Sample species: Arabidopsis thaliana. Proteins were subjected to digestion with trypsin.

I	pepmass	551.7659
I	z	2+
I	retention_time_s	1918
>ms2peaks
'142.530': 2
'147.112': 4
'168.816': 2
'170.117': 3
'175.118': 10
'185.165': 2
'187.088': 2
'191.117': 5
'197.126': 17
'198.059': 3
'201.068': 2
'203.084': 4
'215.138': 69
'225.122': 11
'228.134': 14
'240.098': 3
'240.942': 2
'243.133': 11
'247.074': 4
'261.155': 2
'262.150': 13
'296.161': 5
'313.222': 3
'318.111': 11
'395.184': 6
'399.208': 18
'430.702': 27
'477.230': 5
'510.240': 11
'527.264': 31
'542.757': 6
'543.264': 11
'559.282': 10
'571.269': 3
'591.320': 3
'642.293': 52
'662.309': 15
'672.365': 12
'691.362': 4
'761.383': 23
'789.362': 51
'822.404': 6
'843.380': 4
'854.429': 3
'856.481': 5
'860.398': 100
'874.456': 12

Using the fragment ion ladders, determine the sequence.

Precursor at m/z 551.7659 and 2+, hence neutral mass 1101.517 Da.

Start at 19.018 (water plus a proton) and follow the y series from the C-terminus:
y1 175.118: +156.100 = R
y2 262.150: +87.032 = S
y3 399.208: +137.058 = H
y4 527.264: +128.056 = Q
y5 642.293: +115.029 = D
y6 789.362: +147.069 = F
y7 860.398: +71.036 = A
Delta (MH+ - last y): 242.13 = a mass that would fit E + L/I, or K + N

Sequence with mass gaps: {242.13}AFDQHSR.

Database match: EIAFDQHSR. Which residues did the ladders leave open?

242.13 Da is EI, whose residues add up to 242.127.
The peptide's calculated mass is 1101.520 Da.

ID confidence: secure, 99%
Fragment ions: y1 = 175.12; a2 = 215.14; b2-H2O = 225.12; b2 = 243.13; y2 = 262.15; b3-H2O = 296.16; y6^2 = 395.18; y3 = 399.21; y7^2 = 430.70; y4-NH3 = 510.24; y4 = 527.26; precursor-H2O^2 = 542.76; y5 = 642.29; y6 = 789.36; y7 = 860.40
Probable co-eluting peptide: AGVIVNASENK [z=2] - y1 = 147.11; b3 = 228.13; y2 = 261.16; y4 = 477.23; y6 = 662.31; y8 = 874.46